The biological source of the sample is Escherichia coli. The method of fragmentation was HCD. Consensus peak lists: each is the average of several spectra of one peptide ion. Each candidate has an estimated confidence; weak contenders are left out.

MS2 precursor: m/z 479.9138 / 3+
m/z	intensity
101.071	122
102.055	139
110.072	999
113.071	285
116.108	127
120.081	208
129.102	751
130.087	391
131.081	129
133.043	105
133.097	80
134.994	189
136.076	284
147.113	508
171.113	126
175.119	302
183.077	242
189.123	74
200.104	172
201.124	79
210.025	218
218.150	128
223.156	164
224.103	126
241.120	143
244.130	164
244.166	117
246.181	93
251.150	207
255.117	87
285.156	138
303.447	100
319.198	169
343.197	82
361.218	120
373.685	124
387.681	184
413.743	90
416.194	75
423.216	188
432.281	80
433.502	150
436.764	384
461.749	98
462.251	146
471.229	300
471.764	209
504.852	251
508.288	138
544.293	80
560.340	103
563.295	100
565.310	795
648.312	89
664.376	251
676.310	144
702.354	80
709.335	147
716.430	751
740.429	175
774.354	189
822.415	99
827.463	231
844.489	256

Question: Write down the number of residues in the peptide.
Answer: Number of residues: 12.

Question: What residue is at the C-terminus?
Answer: The residue is arginine (R).

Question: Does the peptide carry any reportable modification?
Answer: Yes. Mods: carbamidomethylation on C4.

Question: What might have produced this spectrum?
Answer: RKAC[+57.0215]EEVGFVSR
Confidence: very high

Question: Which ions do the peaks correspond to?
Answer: 102.06 imm(E), 120.08 imm(F), 133.04 imm(C(cam)), 175.12 y1, 361.22 y3, 387.68 b6(2+), 508.29 y4, 565.31 y5, 664.38 y6, 774.35 b6